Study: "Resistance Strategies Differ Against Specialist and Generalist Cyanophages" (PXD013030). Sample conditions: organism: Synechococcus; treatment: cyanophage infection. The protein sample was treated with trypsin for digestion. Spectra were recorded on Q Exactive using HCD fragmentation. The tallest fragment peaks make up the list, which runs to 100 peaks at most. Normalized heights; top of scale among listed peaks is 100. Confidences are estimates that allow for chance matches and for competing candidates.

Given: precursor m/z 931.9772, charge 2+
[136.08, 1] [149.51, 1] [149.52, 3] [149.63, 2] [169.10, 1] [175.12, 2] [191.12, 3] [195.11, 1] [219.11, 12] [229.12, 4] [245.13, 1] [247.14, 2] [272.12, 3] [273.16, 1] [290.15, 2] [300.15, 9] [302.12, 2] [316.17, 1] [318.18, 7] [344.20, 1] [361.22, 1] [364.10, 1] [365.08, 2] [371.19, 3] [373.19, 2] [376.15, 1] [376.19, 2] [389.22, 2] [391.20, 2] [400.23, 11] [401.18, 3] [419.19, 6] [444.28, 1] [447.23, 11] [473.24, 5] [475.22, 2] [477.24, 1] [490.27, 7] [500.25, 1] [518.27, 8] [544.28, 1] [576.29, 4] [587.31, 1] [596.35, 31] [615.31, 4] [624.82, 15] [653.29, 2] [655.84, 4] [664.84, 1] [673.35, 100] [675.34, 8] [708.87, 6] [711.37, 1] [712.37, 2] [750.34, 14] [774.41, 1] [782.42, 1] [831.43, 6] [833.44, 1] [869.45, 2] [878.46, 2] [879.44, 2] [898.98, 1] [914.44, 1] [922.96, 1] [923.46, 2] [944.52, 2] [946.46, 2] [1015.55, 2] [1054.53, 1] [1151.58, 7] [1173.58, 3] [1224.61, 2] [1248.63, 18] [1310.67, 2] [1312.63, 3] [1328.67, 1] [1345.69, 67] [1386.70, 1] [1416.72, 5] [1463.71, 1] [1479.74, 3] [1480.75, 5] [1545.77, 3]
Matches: {"AFVEAPPPGQSADPVPQR": "99%"}
Monoisotopic mass: 1861.9323 Da; Error: +4.1 ppm; Explained intensity: 74%; Cleavages seen: 13 of 17; Order not shown by the fragments: A1-F2, G9-Q10, P14-V15, P16-Q17
Peak annotations: 673.35: y13++, 1345.69: y13+, 596.35: y5+, 1248.63: y12+, 624.82: y12++, 219.11: b2+, 447.23: b4+, 400.23: y3+, 300.15: int. VEA, 518.27: b5+, 1151.58: y11+, 318.18: b3+, 490.27: a5+, 708.87: y14++, 1416.72: y14+, 576.29: y11++, 229.12: int. VE, 615.31: b6+, 191.12: a2+, 1545.77: y15+, 175.12: y1+, 869.45: y8+, 247.14: int. FV, 923.46: precursor-NH3++, 712.37: b7+, 477.24: int. PPPGQ, 1328.67: y13-NH3+, 711.37: y6+, 1054.53: y10+, 195.11: int. PP, 500.25: b5-H2O+, 169.10: int. AP, 1463.71: b15+, 782.42: y7+